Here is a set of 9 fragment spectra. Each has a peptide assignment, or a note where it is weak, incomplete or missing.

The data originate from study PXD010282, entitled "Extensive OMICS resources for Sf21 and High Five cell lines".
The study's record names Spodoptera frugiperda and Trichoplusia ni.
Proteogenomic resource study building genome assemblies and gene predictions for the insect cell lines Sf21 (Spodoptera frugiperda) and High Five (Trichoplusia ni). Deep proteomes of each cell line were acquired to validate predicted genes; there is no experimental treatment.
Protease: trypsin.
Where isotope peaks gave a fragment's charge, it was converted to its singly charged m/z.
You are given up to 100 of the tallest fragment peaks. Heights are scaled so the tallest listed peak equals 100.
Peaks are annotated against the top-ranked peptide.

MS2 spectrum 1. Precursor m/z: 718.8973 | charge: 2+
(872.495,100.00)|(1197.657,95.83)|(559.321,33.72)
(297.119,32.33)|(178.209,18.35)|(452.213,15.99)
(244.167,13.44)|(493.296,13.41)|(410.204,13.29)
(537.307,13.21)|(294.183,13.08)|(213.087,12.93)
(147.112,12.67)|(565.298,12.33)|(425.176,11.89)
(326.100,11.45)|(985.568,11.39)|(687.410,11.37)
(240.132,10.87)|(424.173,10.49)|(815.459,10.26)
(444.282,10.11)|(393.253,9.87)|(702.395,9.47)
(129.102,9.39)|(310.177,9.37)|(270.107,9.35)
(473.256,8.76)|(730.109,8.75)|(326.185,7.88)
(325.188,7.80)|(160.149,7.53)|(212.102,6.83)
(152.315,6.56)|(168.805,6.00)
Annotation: 559.321 [y5], 687.410 [y6], 815.459 [y8], 872.495 [y9], 985.568 [y10], 493.296 [y10++], 1197.657 [y12], 240.132 [b2], 452.213 [b4], 565.298 [b5], 213.087 [int. PD]
Best candidate: [-17.0265]-QKPDIGGAKPSSIR
Match confidence: 50%
Could also be: [-17.0265]-QKPDIGGAKPSSLR (35%)
The sequence fits with Ile and with Leu.

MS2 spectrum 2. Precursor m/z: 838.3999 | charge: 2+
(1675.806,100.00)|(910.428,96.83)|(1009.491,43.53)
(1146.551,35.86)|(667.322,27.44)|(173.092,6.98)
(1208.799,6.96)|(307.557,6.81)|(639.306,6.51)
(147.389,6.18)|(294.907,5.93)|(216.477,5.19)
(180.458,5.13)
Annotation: 910.428 [y8], 1009.491 [y9], 1146.551 [y10], 173.092 [b2]
Best candidate: TAEDLHVAGDSELYR
Match confidence: 90%

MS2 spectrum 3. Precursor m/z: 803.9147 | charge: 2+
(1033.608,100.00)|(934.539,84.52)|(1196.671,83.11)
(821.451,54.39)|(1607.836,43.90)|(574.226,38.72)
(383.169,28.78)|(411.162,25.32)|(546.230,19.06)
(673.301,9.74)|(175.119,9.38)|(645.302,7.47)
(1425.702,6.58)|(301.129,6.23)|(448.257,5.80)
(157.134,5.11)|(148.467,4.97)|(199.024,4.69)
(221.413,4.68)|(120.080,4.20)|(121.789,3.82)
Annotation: 175.119 [y1], 821.451 [y7], 934.539 [y8], 1033.608 [y9], 1196.671 [y10], 411.162 [b4], 574.226 [b5], 673.301 [b6], 383.169 [a4], 546.230 [a5], 645.302 [a6], 301.129 [int. HY], 120.080 [F immonium]
Best candidate: ASDHYVIGEFTVLR
Match confidence: 90%

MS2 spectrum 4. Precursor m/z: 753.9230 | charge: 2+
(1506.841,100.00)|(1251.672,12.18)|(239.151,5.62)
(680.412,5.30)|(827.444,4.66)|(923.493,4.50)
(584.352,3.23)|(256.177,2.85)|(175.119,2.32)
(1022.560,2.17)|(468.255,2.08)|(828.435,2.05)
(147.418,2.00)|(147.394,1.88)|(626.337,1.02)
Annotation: 175.119 [y1], 584.352 [y5], 827.444 [y7], 1251.672 [y11], 626.337 [y11++], 256.177 [b2], 680.412 [b6], 923.493 [b8], 1022.560 [b9], 468.255 [y4-NH3], 239.151 [b2-NH3], 1506.841 [prec]
Best candidate: VRPLVDNEVPNVR
Match confidence: 90%

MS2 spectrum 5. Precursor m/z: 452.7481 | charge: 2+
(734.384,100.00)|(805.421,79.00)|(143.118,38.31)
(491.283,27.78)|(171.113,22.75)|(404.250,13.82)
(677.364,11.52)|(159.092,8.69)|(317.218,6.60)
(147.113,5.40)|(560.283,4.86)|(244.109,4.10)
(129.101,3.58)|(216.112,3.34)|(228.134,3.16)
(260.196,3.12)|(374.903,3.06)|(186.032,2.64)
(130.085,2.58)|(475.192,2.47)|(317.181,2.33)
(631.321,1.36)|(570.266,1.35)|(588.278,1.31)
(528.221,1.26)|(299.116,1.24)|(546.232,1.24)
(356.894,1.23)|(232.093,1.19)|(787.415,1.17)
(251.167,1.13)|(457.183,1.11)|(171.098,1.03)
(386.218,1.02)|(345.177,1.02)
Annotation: 147.113 [y1], 260.196 [y2], 317.218 [y3], 404.250 [y4], 491.283 [y5], 677.364 [y6], 734.384 [y7], 805.421 [y8], 171.113 [b2], 228.134 [b3], 588.278 [b6], 129.101 [y1-H2O], 130.085 [y1-NH3], 787.415 [y8-H2O], 570.266 [b6-H2O], 143.118 [a2], 560.283 [a6], 216.112 [int. GW-CO], 232.093 [int. SSG], 244.109 [int. GW], 345.177 [int. SSGI], 159.092 [W immonium]
Best candidate: VAGWSSGIK
Match confidence: 99%

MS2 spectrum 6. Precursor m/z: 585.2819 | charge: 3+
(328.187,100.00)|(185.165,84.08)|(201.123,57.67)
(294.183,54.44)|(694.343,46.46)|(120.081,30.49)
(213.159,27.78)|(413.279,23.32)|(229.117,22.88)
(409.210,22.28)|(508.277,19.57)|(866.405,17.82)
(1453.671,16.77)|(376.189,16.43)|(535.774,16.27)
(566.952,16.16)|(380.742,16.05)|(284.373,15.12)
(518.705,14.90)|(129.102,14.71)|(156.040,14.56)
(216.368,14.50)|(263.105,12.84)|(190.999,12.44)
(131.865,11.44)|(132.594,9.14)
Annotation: 294.183 [y2], 409.210 [y3], 508.277 [y4], 694.343 [y6], 213.159 [b2], 328.187 [b3], 129.102 [y1-H2O], 185.165 [a2], 201.123 [int. ID-CO], 229.117 [int. ID], 263.105 [int. FD], 376.189 [int. DIF], 120.081 [F immonium]
Best candidate: VIDIFDADGNGEVDFK
Match confidence: 90%

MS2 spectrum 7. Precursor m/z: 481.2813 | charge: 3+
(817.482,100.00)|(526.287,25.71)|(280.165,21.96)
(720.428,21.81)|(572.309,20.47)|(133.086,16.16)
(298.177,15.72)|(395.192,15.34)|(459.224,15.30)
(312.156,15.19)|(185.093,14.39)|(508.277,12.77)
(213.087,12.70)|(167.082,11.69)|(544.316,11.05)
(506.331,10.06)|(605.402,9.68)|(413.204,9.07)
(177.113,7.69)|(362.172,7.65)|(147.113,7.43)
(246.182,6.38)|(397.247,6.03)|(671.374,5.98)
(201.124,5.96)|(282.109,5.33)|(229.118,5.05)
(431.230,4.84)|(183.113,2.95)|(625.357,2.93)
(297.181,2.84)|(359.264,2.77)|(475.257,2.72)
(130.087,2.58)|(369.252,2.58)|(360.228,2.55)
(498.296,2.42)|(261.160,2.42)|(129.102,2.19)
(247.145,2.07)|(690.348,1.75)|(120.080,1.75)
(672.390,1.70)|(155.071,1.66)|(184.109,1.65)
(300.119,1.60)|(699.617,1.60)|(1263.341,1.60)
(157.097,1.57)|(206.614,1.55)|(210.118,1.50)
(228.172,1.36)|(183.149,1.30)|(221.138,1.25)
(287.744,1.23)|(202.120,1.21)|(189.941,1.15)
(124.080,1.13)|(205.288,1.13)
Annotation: 147.113 [y1], 246.182 [y2], 359.264 [y3], 506.331 [y4], 605.402 [y5], 720.428 [y6], 817.482 [y7], 229.118 [b2], 413.204 [b4], 526.287 [b5], 625.357 [b6], 129.102 [y1-H2O], 130.087 [y1-NH3], 228.172 [y2-H2O], 395.192 [b4-H2O], 508.277 [b5-H2O], 201.124 [a2], 298.177 [a3], 498.296 [a5], 157.097 [int. PS-CO], 167.082 [int. PS-H2O], 185.093 [int. PS], 213.087 [int. DP], 247.145 [int. VF], 261.160 [int. FL], 282.109 [int. DPS-H2O], 300.119 [int. DPS], 312.156 [int. VPD], 360.228 [int. VFL], 362.172 [int. DVF], 397.247 [int. PSLV], 459.224 [int. PDVF], 475.257 [int. DVFL], 572.309 [int. PDVFL], 671.374 [int. PDVFLV], 120.080 [F immonium]
Best candidate: LDPSLVPDVFLVK
Match confidence: 99%

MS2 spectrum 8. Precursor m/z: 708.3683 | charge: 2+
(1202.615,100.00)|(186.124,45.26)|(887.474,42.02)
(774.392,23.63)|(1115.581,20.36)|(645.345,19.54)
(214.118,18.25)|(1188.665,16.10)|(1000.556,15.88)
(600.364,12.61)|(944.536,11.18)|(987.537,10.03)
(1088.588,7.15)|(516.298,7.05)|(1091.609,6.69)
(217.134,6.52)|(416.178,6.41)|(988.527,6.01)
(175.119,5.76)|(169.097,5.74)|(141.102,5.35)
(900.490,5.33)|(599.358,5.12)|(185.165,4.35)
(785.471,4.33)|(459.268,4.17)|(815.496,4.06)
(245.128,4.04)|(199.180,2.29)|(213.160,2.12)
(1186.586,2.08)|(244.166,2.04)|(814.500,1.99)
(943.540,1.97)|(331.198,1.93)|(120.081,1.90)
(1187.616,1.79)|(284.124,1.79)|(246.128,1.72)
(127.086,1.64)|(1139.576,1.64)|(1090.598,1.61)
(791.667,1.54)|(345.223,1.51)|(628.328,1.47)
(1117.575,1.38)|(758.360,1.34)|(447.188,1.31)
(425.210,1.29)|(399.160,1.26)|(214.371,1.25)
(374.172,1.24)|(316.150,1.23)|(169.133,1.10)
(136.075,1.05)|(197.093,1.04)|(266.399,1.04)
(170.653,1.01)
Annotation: 175.119 [y1], 345.223 [y3], 459.268 [y4], 645.345 [y5], 774.392 [y6], 887.474 [y7], 1000.556 [y8], 1115.581 [y9], 1202.615 [y10], 214.118 [b2], 416.178 [b4], 197.093 [b2-NH3], 284.124 [b3-NH3], 186.124 [a2], 316.150 [int. SDI]
Best candidate: NVSDILEWNGIR
Match confidence: 99%

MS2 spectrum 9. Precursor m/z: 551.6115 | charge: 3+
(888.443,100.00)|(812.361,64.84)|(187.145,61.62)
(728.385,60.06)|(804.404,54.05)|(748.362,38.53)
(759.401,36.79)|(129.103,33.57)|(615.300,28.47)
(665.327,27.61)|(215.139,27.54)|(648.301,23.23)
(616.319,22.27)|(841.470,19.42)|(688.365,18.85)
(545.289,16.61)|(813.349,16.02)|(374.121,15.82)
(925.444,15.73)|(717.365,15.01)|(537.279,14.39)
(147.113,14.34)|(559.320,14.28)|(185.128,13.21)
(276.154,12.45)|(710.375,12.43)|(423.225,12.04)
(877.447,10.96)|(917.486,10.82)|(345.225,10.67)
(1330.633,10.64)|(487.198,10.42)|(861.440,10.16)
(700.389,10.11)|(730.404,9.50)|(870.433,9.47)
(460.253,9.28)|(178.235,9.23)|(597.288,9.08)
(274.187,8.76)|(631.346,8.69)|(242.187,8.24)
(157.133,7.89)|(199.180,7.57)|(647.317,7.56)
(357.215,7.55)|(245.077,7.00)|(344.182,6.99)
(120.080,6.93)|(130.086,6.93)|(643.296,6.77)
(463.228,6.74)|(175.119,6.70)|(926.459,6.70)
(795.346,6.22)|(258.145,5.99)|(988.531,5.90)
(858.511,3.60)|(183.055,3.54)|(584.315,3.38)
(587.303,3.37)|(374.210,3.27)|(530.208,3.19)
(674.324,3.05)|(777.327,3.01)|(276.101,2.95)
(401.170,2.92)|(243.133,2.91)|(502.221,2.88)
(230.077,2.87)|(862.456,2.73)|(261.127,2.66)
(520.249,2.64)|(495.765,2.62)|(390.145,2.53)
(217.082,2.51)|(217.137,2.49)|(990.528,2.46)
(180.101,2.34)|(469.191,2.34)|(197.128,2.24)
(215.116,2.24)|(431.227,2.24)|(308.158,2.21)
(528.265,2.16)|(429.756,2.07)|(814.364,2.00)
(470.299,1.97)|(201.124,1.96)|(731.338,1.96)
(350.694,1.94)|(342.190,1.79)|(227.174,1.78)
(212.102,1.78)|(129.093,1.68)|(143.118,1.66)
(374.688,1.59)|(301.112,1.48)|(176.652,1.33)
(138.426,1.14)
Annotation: 147.113 [y1], 276.154 [y2], 423.225 [y3], 665.327 [y5], 812.361 [y6], 925.444 [y7], 463.228 [y7++], 242.187 [b2], 357.215 [b3], 615.300 [b5], 728.385 [b6], 841.470 [b7], 129.103 [y1-H2O], 130.086 [y1-NH3], 258.145 [y2-H2O], 647.317 [y5-H2O], 648.301 [y5-NH3], 748.362 [y6-CH4SO], 431.227 [y7-CH4SO++], 597.288 [b5-H2O], 710.375 [b6-H2O], 587.303 [a5], 700.389 [a6], 374.121 [int. DEE], 374.210 [int. LLM[+15.9949]], 390.145 [int. M[+15.9949]QN], 120.080 [F immonium]
Best candidate: LKDEELLM[+15.9949]QNFEK
Match confidence: 99%